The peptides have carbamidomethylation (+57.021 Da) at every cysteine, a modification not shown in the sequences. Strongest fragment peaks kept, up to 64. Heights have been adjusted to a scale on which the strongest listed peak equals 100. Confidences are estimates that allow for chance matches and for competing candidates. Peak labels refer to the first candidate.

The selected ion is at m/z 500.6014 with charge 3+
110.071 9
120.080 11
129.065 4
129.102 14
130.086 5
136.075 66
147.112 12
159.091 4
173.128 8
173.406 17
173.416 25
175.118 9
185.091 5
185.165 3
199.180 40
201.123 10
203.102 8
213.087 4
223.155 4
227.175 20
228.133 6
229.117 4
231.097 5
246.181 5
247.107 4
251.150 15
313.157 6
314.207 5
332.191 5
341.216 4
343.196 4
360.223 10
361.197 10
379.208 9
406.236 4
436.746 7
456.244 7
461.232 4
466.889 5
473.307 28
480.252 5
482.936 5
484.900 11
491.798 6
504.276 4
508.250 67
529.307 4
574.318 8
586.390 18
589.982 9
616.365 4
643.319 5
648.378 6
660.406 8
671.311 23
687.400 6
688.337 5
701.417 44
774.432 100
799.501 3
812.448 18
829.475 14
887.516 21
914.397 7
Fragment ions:
508.250,b4
136.075,Y immonium
701.417,y6
199.180,int LL-CO
473.307,y4
671.311,b5
227.175,int LL
812.448,y7-NH3
586.390,y5
251.150,b2
129.102,y1-H2O
829.475,y7
147.112,y1
360.223,y3
361.197,b3-H2O
201.123,int DL-CO
110.071,H immonium
379.208,b3
914.397,b7
456.244,int DLLN
228.133,int LN
480.252,a4
643.319,a5
246.181,y2
130.086,y1-NH3
341.216,int LLN
406.236,y7-H2O(2+)
229.117,int DL
343.196,y3-NH3
223.155,a2
ID: HLQEYQDLLNVK
Chance of being right: 0.99
Elemental formula: C67H106N18O21
Mass error: +2.9 ppm
Explained intensity: 59%
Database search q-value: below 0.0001
From protein: Glial fibrillary acidic protein (GFAP, P14136)
Protein's organism: Homo sapiens
Order not fixed by the main ion series: H1-L2

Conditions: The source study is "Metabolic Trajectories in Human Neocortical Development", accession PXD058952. Material from Homo sapiens was analysed. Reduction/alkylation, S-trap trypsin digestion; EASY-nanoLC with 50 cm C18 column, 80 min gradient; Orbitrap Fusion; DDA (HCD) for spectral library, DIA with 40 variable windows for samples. Digestion enzyme: trypsin. Setup: Orbitrap Fusion, HCD.